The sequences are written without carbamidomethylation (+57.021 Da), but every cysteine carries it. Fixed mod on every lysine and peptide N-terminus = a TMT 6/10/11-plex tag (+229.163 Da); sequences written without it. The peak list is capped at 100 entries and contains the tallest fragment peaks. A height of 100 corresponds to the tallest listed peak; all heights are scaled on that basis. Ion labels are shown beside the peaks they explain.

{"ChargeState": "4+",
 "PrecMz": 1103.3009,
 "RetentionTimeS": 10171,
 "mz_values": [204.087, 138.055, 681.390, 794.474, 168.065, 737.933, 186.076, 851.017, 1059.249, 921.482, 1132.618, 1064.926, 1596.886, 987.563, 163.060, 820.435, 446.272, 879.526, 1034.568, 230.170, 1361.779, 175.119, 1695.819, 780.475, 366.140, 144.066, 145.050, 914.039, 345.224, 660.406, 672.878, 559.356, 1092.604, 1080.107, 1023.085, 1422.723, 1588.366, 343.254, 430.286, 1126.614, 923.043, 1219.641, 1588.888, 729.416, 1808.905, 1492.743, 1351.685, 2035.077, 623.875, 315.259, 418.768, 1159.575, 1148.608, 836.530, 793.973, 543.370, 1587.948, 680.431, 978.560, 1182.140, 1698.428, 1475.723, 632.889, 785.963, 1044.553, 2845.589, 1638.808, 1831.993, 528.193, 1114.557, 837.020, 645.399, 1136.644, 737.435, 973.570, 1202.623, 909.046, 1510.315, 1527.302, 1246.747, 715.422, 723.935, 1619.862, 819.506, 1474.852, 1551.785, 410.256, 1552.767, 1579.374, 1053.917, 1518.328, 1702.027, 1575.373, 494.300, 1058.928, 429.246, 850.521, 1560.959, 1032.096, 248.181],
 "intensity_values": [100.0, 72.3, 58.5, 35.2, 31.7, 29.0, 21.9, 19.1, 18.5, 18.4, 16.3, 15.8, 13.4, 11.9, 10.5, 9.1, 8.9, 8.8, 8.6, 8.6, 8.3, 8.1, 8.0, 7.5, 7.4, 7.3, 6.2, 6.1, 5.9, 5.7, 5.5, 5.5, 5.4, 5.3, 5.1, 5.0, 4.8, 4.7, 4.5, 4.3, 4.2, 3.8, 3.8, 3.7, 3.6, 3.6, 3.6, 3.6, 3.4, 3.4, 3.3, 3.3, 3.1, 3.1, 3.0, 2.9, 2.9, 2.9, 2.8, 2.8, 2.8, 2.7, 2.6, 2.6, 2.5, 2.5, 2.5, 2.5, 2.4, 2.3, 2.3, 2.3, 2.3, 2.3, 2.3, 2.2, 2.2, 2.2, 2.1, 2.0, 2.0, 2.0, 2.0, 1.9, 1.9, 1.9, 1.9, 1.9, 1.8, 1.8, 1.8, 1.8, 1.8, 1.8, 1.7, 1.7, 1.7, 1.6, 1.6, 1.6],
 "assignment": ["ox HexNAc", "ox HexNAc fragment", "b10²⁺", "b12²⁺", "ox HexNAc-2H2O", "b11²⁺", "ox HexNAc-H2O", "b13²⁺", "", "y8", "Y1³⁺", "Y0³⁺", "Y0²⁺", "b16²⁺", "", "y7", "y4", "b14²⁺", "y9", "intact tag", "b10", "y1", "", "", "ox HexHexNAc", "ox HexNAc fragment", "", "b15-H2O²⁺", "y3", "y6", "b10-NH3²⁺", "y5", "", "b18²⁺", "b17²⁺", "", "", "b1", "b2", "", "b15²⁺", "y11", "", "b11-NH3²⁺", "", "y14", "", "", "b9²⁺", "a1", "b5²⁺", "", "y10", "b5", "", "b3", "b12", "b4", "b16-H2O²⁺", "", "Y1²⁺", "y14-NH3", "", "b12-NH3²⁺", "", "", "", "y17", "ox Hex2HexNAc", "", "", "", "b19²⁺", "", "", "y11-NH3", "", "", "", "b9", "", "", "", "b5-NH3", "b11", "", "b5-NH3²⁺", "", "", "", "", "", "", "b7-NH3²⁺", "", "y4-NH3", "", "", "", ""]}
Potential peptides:
- LSLHRPALEDLLLGSEAN(+1216.42)LTCTLTGLR isolated at M+1 (0.90)
PTMs: an N-glycan of composition HexNAc2Hex5 on N18
Calculated monoisotopic mass: 4408.1768 Da
Share of listed intensity explained: 81%
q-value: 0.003
Neutral mass: 4409.174 Da (M+1 peak)
Order not shown by the fragments: P6-E9, G25-L26

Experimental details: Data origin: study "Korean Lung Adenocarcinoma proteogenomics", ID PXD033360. Biological source: Homo sapiens. Conditions of this sample: material: lung tissue; clinical group: never-smoker lung adenocarcinoma without EGFR or ALK alteration; extract: tryptic peptides, high-pH reversed-phase fraction, global proteome; fraction: 1. Enzyme used for proteolysis: trypsin. Fragment spectra were generated by HCD and measured on Q Exactive.